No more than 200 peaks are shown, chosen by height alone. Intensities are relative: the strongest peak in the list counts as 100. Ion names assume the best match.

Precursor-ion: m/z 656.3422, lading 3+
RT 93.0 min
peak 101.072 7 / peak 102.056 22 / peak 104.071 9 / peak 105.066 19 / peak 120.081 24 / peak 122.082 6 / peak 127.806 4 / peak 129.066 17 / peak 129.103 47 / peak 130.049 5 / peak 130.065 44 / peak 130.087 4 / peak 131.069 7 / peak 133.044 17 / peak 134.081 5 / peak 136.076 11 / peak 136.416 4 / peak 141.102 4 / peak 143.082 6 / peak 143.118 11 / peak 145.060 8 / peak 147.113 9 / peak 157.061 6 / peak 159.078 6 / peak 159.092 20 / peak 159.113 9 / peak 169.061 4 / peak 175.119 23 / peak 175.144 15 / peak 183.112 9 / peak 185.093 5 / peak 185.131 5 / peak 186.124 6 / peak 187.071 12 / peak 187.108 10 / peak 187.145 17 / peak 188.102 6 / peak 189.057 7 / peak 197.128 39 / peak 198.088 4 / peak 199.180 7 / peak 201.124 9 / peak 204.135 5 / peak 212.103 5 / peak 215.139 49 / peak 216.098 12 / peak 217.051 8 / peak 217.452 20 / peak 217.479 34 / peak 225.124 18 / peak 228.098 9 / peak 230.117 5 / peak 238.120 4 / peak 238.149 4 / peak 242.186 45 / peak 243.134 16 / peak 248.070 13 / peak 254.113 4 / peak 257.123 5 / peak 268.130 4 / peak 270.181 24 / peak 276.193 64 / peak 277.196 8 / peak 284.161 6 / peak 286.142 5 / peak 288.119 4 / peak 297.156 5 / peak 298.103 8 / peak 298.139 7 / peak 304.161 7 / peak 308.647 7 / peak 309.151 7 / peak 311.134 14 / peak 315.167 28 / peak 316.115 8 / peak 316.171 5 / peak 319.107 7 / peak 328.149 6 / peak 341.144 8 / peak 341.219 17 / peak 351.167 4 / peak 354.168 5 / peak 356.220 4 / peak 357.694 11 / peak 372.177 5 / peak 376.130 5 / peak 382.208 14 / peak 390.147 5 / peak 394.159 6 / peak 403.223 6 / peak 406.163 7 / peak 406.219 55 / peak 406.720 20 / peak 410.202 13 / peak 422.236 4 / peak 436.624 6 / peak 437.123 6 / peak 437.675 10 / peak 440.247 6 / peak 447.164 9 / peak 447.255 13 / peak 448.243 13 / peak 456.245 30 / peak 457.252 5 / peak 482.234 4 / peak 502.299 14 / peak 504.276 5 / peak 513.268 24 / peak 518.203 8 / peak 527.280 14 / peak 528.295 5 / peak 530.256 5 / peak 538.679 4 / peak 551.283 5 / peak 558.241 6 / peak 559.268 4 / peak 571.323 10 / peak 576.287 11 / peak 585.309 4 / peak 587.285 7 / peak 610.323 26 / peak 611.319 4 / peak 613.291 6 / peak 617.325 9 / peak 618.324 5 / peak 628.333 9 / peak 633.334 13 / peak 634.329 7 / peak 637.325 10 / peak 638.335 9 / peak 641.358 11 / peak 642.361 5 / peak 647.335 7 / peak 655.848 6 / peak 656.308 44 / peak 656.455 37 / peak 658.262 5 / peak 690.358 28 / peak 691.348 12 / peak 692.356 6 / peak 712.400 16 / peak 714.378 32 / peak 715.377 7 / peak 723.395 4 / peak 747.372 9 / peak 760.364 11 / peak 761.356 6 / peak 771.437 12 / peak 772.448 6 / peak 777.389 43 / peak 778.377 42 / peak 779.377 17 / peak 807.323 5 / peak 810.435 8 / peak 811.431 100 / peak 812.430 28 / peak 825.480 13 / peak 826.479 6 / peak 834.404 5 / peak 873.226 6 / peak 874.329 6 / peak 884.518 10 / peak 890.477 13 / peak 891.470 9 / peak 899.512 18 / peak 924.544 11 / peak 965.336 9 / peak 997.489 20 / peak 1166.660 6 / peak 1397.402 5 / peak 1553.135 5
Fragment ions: 175.119: y1 | 502.299: y4 | 617.325: y5 | 714.378: y6 | 357.694: y6 2+ | 811.431: y7 | 406.219: y7 2+ | 270.181: b2 | 341.219: b3 | 527.280: b5 | 628.333: b6 | 610.323: b6-H2O | 810.435: b8-H2O | 129.103: a1 | 242.186: a2 | 288.119: internal GET | 102.056: Imm-E | 406.720: y7 2+ isotope | 618.324: y5 isotope | 715.377: y6 isotope | 812.430: y7 isotope
Peptide candidates: {"(cam)-VLAGETLSVNDPPDVLDR": "70%"}

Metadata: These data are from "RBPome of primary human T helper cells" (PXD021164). Sampled organism(s): Homo sapiens. The sample: material: CD4+ T helper cells (TH0 culture); treatment: UV crosslinking; extract: oligo-dT RNA interactome capture eluate, RNase treated. The sample was digested using trypsin. For these measurements the instrument was Q Exactive HF and fragmentation was done by HCD.